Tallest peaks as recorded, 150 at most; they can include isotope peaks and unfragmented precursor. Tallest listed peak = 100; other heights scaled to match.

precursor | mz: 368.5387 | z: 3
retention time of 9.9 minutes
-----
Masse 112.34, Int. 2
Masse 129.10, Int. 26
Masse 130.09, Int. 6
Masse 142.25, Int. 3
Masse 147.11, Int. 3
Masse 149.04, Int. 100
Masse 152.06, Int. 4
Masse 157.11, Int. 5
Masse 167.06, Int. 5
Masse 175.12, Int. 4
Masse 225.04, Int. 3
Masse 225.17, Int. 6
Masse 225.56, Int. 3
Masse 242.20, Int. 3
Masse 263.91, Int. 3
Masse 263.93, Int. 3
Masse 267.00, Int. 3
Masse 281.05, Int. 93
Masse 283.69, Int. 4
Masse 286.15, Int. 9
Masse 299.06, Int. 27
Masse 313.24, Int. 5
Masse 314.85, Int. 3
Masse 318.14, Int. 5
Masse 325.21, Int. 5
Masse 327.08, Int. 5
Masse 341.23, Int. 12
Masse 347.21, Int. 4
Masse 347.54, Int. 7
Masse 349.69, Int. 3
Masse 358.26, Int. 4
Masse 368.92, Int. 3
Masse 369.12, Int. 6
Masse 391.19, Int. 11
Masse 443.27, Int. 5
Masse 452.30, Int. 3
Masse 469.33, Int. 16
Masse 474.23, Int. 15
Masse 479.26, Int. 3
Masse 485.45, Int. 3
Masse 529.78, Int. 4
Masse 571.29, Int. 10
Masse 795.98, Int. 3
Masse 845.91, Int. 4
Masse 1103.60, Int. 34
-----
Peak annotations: y1 +R at 175.12, y3 +SE at 391.19, y5^2 +PM[+15.9949] at 318.14, b3 +RLA at 341.23, b4 +K at 469.33, b5^2 +P at 283.69, y1-18 at 157.11, y4-64 at 474.23, y5-64 at 571.29, y5-64^2 at 286.15, b4-17 at 452.30, a2 at 242.20, a3 at 313.24, parent-64^3 at 347.21, parent at 1103.60
Assignment: RLAKPM[+15.9949]SER
ID confidence: confident
Modifications: oxidation on M6
Chemical formula: C45H82N16O14S
Theoretical neutral mass: 1102.5917 Da
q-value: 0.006
Species: Homo sapiens
Measured neutral mass: 1102.594 Da

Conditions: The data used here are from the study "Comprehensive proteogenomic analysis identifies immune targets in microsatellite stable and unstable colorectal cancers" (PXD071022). This sample is of Homo sapiens origin. Experimental condition: material: primary tumor tissue (sigmoid colon); clinical group: colon adenocarcinoma; extract: HLA class I peptides (W6/32 immunoprecipitation). Enzyme field: none; sample not digested. For these measurements the instrument was Orbitrap Ascend.